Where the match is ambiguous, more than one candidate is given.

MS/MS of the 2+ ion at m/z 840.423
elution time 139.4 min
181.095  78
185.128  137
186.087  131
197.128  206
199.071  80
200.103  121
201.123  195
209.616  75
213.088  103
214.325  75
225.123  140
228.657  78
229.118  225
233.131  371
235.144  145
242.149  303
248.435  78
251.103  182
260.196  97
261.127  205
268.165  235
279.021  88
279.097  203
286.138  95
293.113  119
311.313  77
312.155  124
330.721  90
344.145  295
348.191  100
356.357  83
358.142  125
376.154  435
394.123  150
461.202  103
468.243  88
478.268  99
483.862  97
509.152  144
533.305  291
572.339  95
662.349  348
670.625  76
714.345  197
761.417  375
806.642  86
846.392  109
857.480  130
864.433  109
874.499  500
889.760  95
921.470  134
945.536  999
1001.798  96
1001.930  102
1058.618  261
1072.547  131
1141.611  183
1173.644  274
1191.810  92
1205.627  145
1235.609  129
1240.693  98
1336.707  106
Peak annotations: y5 533.305 | y6 662.349 | y7 761.417 | y8 874.499 | y9 945.536 | y10 1058.618 | y11 1173.644 | y12 1336.707 | b2 229.118 | b3 344.145 | y8-NH3 857.480 | a2 201.123 | int(VEG) 286.138 | int(DDY) 394.123 | int(DDYD) 509.152
Top candidate: LDDYDIALVEGSITR [0.90]
Mods: none
Backbone bonds with an ion: 9 of 14
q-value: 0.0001
Neutral mass: 1678.831 Da
Residues whose order the peaks leave open: L1-D2, G11-R15

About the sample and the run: This sample is of Chlorobaculum tepidum TLS origin. Conditions of this sample: material: whole cell lysate; time: 20 hours post incubation. Protease for the digest: trypsin. Method used for fragmentation: HCD.